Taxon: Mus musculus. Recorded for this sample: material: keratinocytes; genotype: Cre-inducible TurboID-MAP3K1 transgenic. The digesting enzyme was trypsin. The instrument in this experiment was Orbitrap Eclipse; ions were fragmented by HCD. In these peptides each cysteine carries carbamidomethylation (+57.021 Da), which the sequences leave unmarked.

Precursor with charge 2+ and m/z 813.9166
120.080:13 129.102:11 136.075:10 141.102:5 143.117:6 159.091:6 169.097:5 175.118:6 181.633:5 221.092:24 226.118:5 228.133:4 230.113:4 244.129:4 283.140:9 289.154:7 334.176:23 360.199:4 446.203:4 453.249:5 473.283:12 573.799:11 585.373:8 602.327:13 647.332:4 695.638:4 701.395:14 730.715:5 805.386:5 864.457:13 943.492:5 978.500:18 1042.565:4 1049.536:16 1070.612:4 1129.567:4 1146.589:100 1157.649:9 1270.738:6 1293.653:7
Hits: unknown
Observed mass: 1625.819 Da